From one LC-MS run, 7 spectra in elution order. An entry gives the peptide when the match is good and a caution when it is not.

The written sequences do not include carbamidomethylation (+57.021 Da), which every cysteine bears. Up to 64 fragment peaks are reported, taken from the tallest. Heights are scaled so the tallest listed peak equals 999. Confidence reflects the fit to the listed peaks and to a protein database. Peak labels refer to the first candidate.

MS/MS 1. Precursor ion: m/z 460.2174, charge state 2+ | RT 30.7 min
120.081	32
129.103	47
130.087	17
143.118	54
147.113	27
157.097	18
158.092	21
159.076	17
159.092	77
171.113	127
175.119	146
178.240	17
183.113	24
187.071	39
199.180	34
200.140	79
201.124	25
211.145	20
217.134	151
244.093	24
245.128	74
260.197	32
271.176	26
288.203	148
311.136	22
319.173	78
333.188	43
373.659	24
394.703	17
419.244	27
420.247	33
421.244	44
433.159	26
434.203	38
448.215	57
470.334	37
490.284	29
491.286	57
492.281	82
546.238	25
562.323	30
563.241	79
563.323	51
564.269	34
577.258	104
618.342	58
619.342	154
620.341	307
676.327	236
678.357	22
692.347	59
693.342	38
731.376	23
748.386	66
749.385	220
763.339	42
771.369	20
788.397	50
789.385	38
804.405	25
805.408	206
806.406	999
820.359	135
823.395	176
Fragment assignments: 129.103 [a2] | 157.097 [b2] | 158.092 [y1-NH3] | 159.092 [immonium W] | 175.119 [y1] | 333.188 [y3] | 373.659 [y6-NH3²⁺] | 448.215 [y4] | 577.258 [y5] | 763.339 [y6] | 820.359 [y7]
Proposed peptides:
1. VGWEDASR 99%
Looks chimeric with: IGEGAAMIR [z=2] - 171.113 [b2] | 288.203 [y2] | 419.244 [y3] | 490.284 [y4] | 618.342 [y6] | 804.405 [y8]

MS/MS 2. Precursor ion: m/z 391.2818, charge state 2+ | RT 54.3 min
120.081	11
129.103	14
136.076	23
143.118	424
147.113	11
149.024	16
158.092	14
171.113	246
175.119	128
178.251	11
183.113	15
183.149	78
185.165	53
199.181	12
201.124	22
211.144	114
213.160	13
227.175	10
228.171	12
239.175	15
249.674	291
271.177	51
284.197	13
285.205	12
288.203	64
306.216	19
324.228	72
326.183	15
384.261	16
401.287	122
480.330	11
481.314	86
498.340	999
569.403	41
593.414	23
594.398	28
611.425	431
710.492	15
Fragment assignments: 129.103 [y1-H2O] | 147.113 [y1] | 185.165 [a2] | 213.160 [b2] | 228.171 [y2-H2O] | 285.205 [y5²⁺] | 569.403 [y5]
Proposed peptides:
1. VLPLLVK 75%
2. anything else 25%

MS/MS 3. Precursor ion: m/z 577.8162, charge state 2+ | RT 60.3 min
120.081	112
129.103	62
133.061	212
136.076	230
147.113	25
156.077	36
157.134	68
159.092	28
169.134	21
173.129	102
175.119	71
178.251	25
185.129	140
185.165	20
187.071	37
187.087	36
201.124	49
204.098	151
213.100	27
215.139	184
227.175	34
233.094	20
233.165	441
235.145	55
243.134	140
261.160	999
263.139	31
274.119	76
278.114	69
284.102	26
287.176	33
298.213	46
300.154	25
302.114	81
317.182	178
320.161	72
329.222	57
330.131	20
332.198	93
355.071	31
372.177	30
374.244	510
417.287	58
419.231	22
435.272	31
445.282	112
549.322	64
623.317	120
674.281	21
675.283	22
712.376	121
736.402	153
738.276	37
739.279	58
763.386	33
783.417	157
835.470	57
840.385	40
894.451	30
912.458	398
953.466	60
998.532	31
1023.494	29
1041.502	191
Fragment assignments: 120.081 [immonium F] | 129.103 [a2] | 136.076 [immonium Y] | 147.113 [y1] | 320.161 [b3] | 419.231 [b4] | 623.317 [y6] | 736.402 [y7] | 835.470 [y8] | 998.532 [y9]
Proposed peptides:
1. GVYVLGANSFK 90%
Looks chimeric with: IEEAYNFIR [z=2] - 175.119 [y1] | 243.134 [b2] | 372.177 [b3] | 435.272 [y3] | 712.376 [y5] | 783.417 [y6] | 912.458 [y7] | 1041.502 [y8]

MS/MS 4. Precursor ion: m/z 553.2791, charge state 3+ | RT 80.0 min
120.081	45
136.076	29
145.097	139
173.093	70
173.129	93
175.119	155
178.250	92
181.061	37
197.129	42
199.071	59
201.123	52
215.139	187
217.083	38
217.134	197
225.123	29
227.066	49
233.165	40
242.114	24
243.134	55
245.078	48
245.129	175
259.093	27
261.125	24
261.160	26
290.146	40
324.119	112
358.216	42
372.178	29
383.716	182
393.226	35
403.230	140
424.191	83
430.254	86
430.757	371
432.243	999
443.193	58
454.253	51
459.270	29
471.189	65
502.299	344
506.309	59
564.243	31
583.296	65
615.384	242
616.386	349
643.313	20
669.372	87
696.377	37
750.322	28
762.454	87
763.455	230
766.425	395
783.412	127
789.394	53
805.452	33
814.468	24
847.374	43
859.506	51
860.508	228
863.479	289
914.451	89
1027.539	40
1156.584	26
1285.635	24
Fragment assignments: 145.097 [a2] | 173.093 [b2] | 175.119 [y1] | 242.114 [b3-H2O] | 454.253 [y4] | 583.296 [y5] | 643.313 [y11²⁺] | 696.377 [y6] | 783.412 [y7] | 914.451 [y8] | 1027.539 [y9] | 1156.584 [y10] | 1285.635 [y11]
Proposed peptides:
1. TASIEELMSLEAHAR 90%
Looks chimeric with: EDPFIVLDR [z=2] - 245.078 [b2] | 290.146 [y2] | 403.230 [y3] | 502.299 [y4] | 615.384 [y5] | 762.454 [y6] | 859.506 [y7]

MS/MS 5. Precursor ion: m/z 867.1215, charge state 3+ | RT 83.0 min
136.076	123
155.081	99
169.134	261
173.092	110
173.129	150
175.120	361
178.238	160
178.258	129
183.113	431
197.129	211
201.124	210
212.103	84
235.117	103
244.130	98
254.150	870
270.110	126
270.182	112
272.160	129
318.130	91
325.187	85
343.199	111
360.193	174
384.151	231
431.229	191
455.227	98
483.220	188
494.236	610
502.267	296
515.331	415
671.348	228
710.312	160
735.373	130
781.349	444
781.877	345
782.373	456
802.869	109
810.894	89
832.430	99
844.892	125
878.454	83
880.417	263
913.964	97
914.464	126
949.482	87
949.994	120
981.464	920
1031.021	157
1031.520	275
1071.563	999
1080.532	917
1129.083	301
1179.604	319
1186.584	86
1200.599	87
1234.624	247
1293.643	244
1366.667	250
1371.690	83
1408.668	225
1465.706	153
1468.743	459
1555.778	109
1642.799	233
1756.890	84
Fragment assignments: 136.076 [immonium Y] | 155.081 [internal TA-H2O] | 169.134 [internal PV-CO] | 173.092 [internal TA] | 173.129 [a2] | 175.120 [y1] | 183.113 [b2-H2O] | 197.129 [internal PV] | 201.124 [b2] | 244.130 [internal TAA] | 254.150 [b3-H2O] | 272.160 [b3] | 325.187 [b4-H2O] | 343.199 [b4] | 360.193 [internal PVY] | 431.229 [internal APVY] | 502.267 [internal PVYAA] | 515.331 [y5] | 832.430 [y8] | 878.454 [y17²⁺] | 913.964 [y18²⁺] | 914.464 [y18²⁺ iso1] | 949.482 [y19²⁺] | 1031.021 [y20²⁺] | 1031.520 [y20²⁺ iso1] | 1071.563 [y11] | 1080.532 [y21²⁺] | 1129.083 [y22²⁺] | 1234.624 [y12] | 1371.690 [y13] | 1468.743 [y14] | 1555.778 [y15] | 1642.799 [y16]
Proposed peptides:
1. VTAAPVYAAISSPHYPAAAMDGIAVR 99%

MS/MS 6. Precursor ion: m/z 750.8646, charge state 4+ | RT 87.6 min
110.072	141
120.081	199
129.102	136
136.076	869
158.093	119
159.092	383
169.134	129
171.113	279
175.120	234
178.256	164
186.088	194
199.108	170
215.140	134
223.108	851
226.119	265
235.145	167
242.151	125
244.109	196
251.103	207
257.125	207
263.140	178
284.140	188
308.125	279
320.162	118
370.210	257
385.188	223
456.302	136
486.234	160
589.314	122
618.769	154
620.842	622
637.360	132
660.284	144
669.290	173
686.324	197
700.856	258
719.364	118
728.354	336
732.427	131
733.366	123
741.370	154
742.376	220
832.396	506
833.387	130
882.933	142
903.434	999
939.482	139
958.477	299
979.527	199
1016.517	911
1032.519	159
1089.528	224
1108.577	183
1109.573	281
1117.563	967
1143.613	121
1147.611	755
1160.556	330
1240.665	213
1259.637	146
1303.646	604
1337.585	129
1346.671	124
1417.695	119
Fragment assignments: 110.072 [immonium H] | 120.081 [immonium F] | 136.076 [immonium Y] | 158.093 [y1-NH3] | 175.120 [y1] | 618.769 [b11²⁺] | 660.284 [b12-H2O²⁺] | 669.290 [b12²⁺] | 833.387 [b22³⁺] | 882.933 [y15²⁺] | 979.527 [y8] | 1147.611 [y10] | 1337.585 [b12]
Proposed peptides:
1. EEHIFHDAGAETPQYQPAESFLQSIR 60%
2. anything else 40%
Looks chimeric with: TPWTLANEEVWR [z=2] - 199.108 [b2] | 385.188 [b3] | 486.234 [b4] | 589.314 [y4] | 832.396 [y6] | 903.434 [y7] | 1016.517 [y8] | 1117.563 [y9] | 1303.646 [y10]

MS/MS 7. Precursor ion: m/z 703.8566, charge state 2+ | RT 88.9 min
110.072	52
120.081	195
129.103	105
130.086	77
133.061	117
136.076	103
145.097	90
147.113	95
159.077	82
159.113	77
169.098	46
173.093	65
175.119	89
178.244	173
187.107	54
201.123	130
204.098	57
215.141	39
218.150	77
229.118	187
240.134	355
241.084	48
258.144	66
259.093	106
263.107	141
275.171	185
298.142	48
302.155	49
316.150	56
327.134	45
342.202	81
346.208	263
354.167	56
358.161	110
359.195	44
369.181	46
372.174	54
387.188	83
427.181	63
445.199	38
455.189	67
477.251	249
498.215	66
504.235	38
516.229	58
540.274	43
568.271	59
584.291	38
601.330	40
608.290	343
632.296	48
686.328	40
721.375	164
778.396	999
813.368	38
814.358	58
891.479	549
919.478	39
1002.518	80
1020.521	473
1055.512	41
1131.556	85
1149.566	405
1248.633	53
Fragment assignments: 129.103 [y1-H2O] | 130.086 [y1-NH3] | 147.113 [y1] | 159.077 [b2] | 159.113 [internal SV-CO] | 169.098 [internal SV-H2O] | 187.107 [internal SV] | 201.123 [y2-NH3] | 218.150 [y2] | 229.118 [internal VE] | 240.134 [b3-H2O] | 241.084 [internal EE-H2O] | 258.144 [b3] | 259.093 [internal EE] | 275.171 [y3] | 298.142 [internal SVE-H2O] | 302.155 [internal GLM] | 316.150 [internal SVE] | 346.208 [y4] | 354.167 [internal EEL-H2O] | 358.161 [internal VEE] | 359.195 [a4] | 369.181 [b4-H2O] | 372.174 [internal EEL] | 387.188 [b4] | 477.251 [y5] | 498.215 [b5-H2O] | 516.229 [b5] | 608.290 [y6] | 721.375 [y7] | 778.396 [y8] | 891.479 [y9] | 1002.518 [y10-H2O] | 1020.521 [y10] | 1131.556 [y11-H2O] | 1149.566 [y11] | 1248.633 [y12]
Proposed peptides:
1. ASVEELGLMMAGAK 99%

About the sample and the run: The sample comes from Moorella thermoacetica ATCC 39073. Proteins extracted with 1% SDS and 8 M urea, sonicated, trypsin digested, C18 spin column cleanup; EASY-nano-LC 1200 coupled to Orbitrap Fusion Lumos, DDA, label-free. Protein digestion was performed with trypsin. The instrument was Orbitrap Fusion Lumos, and the fragmentation method was HCD.